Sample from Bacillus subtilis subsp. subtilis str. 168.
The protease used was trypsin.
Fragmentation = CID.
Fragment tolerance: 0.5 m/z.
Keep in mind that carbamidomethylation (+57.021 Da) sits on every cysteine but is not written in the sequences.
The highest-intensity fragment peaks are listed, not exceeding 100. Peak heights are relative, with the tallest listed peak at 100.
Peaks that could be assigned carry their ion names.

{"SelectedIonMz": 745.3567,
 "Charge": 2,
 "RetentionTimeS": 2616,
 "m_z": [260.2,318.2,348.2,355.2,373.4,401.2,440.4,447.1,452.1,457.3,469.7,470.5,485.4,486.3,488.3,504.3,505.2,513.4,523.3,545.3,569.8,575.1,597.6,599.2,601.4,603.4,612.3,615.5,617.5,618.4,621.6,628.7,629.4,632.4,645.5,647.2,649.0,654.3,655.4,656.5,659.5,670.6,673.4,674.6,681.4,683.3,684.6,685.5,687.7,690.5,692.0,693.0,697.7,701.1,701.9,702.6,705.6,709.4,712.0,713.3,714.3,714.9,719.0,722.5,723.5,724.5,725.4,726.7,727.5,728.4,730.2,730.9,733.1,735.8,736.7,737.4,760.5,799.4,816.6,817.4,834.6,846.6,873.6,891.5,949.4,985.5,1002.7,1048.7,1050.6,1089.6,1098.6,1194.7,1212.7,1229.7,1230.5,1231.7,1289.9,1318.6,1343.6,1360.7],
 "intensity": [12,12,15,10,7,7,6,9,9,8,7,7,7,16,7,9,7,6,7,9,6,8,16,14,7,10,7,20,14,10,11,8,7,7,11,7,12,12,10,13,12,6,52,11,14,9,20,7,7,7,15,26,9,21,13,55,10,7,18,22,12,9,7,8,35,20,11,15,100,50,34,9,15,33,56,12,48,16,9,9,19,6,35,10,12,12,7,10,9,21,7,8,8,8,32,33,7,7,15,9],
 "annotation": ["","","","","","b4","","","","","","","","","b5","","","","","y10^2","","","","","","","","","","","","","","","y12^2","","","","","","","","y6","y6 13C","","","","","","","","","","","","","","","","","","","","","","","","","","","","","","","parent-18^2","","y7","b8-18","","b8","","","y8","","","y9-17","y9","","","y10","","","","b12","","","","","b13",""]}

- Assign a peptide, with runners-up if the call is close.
  AEEASELSPESVNK
Chance of being right: 99%
Also possible: none in contention

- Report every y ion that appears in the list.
  y6, y7, y8, y9, y10 and y12.

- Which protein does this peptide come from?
  PTS system mannitol-specific EIICB component (mtlA, P42956), residues 378 to 391.

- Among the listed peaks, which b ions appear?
  b4, b5, b8, b12 and b13.